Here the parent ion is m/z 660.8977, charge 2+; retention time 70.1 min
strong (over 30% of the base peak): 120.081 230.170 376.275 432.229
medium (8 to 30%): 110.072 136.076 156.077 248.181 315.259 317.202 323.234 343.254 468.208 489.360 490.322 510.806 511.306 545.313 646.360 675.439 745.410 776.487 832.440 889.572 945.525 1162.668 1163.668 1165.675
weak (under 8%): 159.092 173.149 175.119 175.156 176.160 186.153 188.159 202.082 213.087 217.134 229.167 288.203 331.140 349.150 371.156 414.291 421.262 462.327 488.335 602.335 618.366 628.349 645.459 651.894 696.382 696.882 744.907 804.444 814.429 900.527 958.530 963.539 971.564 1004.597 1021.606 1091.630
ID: [TMT6plex]-SDLTWLK[TMT6plex]
Estimated probability: 0.99
Other contenders: none close
Chemical formula: C56[13C]8H103N11[15N]2O16; Precursor error: -3.5 ppm; Cleavages seen: 6 of 6; Order not shown by the fragments: none
Peak assignments:
159.092	Imm-W
230.170	whole tag
317.202	b1
376.275	y1
432.229	b2
489.360	y2
545.313	b3
618.366	a4
628.349	b4-H2O
646.360	b4
651.894	precursor-H2O(2+)
675.439	y3
776.487	y4
804.444	a5
814.429	b5-H2O
832.440	b5
889.572	y5
945.525	b6
1004.597	y6

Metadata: Organism of origin: Equus caballus. Sample details: strain: Warmblood; material: gluteus medius muscle; mixed groups: myofibrillar myopathy and control horses in one TMT10 set; extract: RIPA buffer protein extract, tryptic peptides. Protein cleavage by trypsin. Source instrument: Q Exactive HF.